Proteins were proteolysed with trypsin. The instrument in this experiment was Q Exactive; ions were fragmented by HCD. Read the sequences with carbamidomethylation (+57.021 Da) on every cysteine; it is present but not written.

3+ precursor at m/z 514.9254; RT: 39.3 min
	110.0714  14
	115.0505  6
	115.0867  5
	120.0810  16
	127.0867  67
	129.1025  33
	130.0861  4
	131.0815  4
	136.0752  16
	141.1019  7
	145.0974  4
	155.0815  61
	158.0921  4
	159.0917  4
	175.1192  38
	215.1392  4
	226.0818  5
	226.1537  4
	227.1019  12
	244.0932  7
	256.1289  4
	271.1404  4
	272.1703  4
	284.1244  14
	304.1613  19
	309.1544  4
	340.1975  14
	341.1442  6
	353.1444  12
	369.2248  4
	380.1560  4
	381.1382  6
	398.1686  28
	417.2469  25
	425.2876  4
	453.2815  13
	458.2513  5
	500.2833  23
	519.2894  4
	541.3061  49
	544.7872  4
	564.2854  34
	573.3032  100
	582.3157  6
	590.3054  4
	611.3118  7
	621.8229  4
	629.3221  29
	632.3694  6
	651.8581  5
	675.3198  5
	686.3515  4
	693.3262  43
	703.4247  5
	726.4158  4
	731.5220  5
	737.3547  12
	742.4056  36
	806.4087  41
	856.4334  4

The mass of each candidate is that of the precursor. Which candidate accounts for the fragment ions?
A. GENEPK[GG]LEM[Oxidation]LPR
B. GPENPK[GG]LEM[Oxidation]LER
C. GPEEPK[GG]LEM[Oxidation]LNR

Candidate B.

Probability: 0.99
What each peak is:
| m/z | ion |
|---|---|
| 127.0867 | a2 |
| 155.0815 | b2 |
| 158.0921 | y1-NH3 |
| 175.1192 | y1 |
| 226.0818 | internal EN-H2O |
| 227.1019 | internal PE |
| 244.0932 | internal EN |
| 256.1289 | a3 |
| 284.1244 | b3 |
| 304.1613 | y2 |
| 340.1975 | internal PK[GG] |
| 341.1442 | internal PEN |
| 380.1560 | b4-H2O |
| 381.1382 | b4-NH3 |
| 398.1686 | b4 |
| 417.2469 | y3 |
| 453.2815 | internal PK[GG]L |
| 500.2833 | y4-CH4SO |
| 541.3061 | y8-CH4SO++ |
| 564.2854 | y4 |
| 573.3032 | y8++ |
| 629.3221 | y5-CH4SO |
| 675.3198 | y5-H2O |
| 693.3262 | y5 |
| 737.3547 | b6 |
| 742.4056 | y6-CH4SO |
| 806.4087 | y6 |